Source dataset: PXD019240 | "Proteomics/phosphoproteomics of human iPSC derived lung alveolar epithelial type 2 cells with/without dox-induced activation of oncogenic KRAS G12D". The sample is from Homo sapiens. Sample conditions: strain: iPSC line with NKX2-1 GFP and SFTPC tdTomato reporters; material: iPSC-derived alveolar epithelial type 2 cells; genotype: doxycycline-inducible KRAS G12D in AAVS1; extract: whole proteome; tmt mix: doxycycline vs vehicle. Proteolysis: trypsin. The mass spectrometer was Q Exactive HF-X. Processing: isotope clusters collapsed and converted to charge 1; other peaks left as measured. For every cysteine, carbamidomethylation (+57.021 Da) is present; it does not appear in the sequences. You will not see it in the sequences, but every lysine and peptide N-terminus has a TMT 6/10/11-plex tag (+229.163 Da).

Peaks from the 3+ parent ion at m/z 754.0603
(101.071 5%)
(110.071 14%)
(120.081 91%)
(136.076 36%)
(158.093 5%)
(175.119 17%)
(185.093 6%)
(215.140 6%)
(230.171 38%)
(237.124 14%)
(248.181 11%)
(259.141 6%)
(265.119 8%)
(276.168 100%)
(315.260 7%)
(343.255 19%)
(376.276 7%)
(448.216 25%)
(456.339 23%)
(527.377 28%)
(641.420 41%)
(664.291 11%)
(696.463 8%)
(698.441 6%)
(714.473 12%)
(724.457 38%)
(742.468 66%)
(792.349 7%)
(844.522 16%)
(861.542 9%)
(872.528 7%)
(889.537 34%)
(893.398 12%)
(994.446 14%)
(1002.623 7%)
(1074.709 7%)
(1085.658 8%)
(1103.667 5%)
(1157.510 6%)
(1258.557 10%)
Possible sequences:
1) ILANTFITYTTQTDGDTR, very high
Chemical formula: C96[13C]4H159N24[15N]O34 | Calculated mass: 2259.1586 Da | Matched intensity: 90% | Protein's organism: Homo sapiens | Measured neutral mass: 2259.159 Da
Peaks accounted for: imm Q = 101.071; imm F = 120.081; imm Y = 136.076; y1-NH3+ = 158.093; y1+ = 175.119; int(IT) = 215.140; intact tag = 230.171; int(TY-CO) = 237.124; y2-NH3+ = 259.141; int(TY) = 265.119; y2+ = 276.168; a1+ = 315.260; b1+ = 343.255; y4+ = 448.216; b2+ = 456.339; b3+ = 527.377; b4+ = 641.420; y6+ = 664.291; a5+ = 714.473; b5-H2O+ = 724.457; b5+ = 742.468; y7+ = 792.349; a6+ = 861.542; b6+ = 889.537; y8+ = 893.398; y9+ = 994.446; b7+ = 1002.623; b8-H2O+ = 1085.658; b8+ = 1103.667; y10+ = 1157.510; y11+ = 1258.557